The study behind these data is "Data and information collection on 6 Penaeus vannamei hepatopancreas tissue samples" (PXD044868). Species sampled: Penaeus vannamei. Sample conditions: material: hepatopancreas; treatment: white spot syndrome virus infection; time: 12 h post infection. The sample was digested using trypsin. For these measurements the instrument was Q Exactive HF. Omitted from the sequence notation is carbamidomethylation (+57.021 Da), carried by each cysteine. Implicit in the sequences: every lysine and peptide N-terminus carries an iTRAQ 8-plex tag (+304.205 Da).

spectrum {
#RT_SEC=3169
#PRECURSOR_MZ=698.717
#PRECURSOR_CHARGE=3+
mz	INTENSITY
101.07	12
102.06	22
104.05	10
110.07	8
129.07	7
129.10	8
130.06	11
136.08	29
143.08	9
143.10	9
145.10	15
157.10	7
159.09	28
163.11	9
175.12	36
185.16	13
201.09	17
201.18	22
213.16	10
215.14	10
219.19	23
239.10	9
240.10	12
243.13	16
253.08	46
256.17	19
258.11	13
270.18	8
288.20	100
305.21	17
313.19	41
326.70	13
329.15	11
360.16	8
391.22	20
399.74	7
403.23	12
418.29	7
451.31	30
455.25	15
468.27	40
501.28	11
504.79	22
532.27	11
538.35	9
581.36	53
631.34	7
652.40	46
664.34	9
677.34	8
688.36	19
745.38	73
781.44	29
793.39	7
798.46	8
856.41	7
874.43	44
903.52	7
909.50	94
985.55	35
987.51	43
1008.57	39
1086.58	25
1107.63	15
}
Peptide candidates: {"YIAEQVVLEGGVEDLR": "99%"}
PTMs: only the fixed ones
Chemical formula: C86[13C]7H152N23[15N]O30
Share of listed intensity explained: 63%
Backbone bonds with an ion: 15 of 15
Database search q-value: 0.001
From protein: Vitellogenin domain-containing protein (C7M84_007465, A0A423TC99)
Location: 2841-2856
Species: Penaeus vannamei
Observed mass: 2093.129 Da
Residues whose order the peaks leave open: none
Peak identities: y2 at 288.20 | b5 at 909.50 | y7 at 745.38 | b2 at 581.36 | b3 at 652.40 | y8 at 874.43 | y9 at 987.51 | b1 at 468.27 | b6 at 1008.57 | y1 at 175.12 | b4 at 781.44 | immonium Y at 136.08 | y10 at 1086.58 | immonium E at 102.06 | y6 at 688.36 | int(AE) at 201.09 | int(LE) at 243.13 | b7 at 1107.63 | int(VL-CO) at 185.16 | int(EQ) at 258.11 | int(EQ-H2O) at 240.10 | immonium Q at 101.07 | y3 at 403.23 | int(AEQ) at 329.15 | y4 at 532.27 | int(VL) at 213.16 | int(LE-CO) at 215.14 | int(GV-CO) at 129.10 | y8-H2O at 856.41 | int(GV) at 157.10 | y5 at 631.34